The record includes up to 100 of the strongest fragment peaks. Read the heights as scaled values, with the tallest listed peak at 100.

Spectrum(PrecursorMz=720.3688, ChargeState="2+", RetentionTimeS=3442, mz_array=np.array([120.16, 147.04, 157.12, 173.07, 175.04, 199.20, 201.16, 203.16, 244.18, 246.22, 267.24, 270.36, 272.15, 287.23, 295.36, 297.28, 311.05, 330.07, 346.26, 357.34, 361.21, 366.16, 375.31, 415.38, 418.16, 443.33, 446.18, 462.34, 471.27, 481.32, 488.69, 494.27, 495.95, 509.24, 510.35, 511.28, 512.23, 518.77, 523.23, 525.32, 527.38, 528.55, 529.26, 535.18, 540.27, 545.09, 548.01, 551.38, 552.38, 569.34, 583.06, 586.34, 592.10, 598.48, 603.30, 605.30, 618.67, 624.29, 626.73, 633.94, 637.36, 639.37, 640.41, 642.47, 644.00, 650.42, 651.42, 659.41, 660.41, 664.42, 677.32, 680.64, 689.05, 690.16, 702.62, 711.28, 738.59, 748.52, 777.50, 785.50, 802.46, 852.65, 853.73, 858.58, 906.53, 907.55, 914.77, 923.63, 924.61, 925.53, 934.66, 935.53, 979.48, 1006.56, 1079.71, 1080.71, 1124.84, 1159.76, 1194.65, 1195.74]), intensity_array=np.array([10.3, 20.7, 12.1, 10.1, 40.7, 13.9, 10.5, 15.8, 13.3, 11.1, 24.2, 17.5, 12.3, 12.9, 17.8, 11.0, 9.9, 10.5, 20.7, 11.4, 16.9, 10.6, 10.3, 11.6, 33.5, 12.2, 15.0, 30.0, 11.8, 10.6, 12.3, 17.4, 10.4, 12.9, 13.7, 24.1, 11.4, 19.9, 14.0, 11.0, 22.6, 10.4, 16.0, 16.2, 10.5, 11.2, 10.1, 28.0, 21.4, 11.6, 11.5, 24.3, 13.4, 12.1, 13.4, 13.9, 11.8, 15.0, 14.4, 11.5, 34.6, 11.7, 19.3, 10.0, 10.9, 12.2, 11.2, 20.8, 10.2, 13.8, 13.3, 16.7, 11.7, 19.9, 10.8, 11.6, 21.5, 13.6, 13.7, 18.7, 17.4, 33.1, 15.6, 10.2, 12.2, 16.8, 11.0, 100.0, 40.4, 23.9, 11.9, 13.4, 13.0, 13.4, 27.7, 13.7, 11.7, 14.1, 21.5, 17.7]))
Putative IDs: {"[Carbamyl]-MADGVANVEHILK": "good"}
Mods: carbamylation on the N-terminus | Calculated mass: 1438.7238 Da | Mass error: -0.6 ppm | Intensity explained: 26% | Bond coverage: 9 of 12 | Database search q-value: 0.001 | Protein: Cytosolic 5'-nucleotidase 3A (NT5C3A, Q9H0P0) | Position in protein: 284-296 | Precursor neutral mass: 1438.723 Da | Residues whose order the peaks leave open: H10-K13
Peak identities: y1 or a1 at 147.04, b1 at 175.04, b2 at 246.22, b3 at 361.21, b4 at 418.16, y4 at 510.35, y5 at 639.37, y6 at 738.59, y7 at 852.65, y7 isotope at 853.73, y8 at 923.63, y8 isotope at 924.61, y10 at 1079.71, y10 isotope at 1080.71, y11 at 1194.65, y11 isotope at 1195.74

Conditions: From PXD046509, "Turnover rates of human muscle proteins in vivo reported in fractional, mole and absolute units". The sample was taken from Homo sapiens. The sample: material: vastus lateralis muscle; clinical group: healthy, physically active; treatment: daily deuterium oxide (D2O) intake; time: day 8 of D2O intake. Digestion enzyme: trypsin. Acquisition details: instrument Q Exactive HF, fragmentation HCD. MS2 resolution: low (0.5 m/z tolerance).